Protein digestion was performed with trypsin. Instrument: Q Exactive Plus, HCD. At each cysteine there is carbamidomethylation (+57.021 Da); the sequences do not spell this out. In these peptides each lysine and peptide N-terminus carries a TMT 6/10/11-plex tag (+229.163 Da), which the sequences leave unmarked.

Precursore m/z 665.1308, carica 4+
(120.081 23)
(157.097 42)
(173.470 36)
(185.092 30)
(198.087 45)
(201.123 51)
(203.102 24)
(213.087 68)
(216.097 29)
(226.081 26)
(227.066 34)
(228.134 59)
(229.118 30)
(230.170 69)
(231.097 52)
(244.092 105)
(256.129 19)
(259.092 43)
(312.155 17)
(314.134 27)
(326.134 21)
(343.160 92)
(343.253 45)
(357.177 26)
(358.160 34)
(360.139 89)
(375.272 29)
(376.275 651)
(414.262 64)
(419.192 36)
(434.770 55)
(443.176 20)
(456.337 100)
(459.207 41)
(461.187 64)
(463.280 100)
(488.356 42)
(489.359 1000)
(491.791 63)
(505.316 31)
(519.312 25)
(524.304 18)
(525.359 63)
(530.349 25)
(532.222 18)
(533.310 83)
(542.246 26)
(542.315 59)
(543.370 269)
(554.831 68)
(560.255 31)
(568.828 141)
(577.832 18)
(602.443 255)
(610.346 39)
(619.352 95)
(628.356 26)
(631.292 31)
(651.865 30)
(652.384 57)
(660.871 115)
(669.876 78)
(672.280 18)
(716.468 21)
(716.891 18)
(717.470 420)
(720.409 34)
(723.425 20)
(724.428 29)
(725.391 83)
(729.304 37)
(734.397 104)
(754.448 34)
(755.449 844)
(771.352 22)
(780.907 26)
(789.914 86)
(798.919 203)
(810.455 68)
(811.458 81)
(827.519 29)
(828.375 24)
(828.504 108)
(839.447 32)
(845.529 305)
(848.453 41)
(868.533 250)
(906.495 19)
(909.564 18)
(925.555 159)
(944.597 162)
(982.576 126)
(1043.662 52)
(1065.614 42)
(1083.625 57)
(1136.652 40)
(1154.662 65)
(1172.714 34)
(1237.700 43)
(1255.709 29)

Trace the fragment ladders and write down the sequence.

The precursor appears at m/z 665.1308 with charge 4+; its neutral mass is 2656.494 Da.

y series, read from the C-terminus, beginning at water plus a proton (19.018):
y1 376.275: +357.257 = K(+229.16)
y2 489.359: +113.084 = L/I
y3 602.443: +113.084 = L/I
y4 717.470: +115.027 = D
y5 845.529: +128.059 = Q
y6 944.597: +99.068 = V
y7 1043.662: +99.065 = V
y8 1172.714: +129.052 = E
What is left from the last y ion to MH+: 1484.79 = a stretch of undetermined residues

b ions: N-terminus first, starting mass one proton (1.007):
b1 343.253: +342.246 = L/I with the terminal +229.16
b2 456.337: +113.084 = L/I
b3 543.370: +87.033 = S
b5 755.449: +212.079 = a gap that may be D + P (this step gives no order)
b6 868.533: +113.084 = L/I
b7 925.555: +57.022 = G
b8 982.576: +57.021 = G
b9 1083.625: +101.049 = T
b10 1154.662: +71.037 = A
b11 1255.709: +101.047 = T

Given the precursor mass, the b ion at 1255.709 and the y ion at 1172.714 break bonds that are 230.09 apart: a gap that may be E + T (this step gives no order)

Sequence with mass gaps: LLS(212.079 Da)LGGTAT(230.09 Da)EVVQDLLK. Leu and Ile weigh the same, so both are written L.

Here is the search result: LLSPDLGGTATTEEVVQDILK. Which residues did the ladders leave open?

212.079: PD, 212.080 by calculation
230.09: TE, 230.090 by calculation
Total: 2656.494 Da calculated, 2656.494 Da from the precursor.

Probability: 0.99
Annotated peaks: y1 376.275, y2 489.359, y3 602.443, y4 717.470, y5 845.529, y6 944.597, y7 1043.662, y8 1172.714, b1 343.253, b2 456.337, b3 543.370, b5 755.449, b6 868.533, b7 925.555, b8 982.576, b9 1083.625, b10 1154.662, b11 1255.709, y5-H2O 827.519, y5-NH3 828.504, y5-H2O++ 414.262, b3-H2O 525.359, b9-H2O 1065.614, b10-H2O 1136.652, b11-H2O 1237.700, parent-NH3++++ 660.871, SP-CO internal 157.097, SP internal 185.092, GGT-H2O internal 198.087, LS internal 201.123, TT internal 203.102, PD internal 213.087, GGT internal 216.097, VQ internal 228.134, DL internal 229.118, TE internal 231.097, QD internal 244.092, EE internal 259.092, VQD internal 343.160, QDI internal 357.177, EEV internal 358.160, TEE internal 360.139, TEEV internal 459.207, TTEE internal 461.187, whole tag 230.170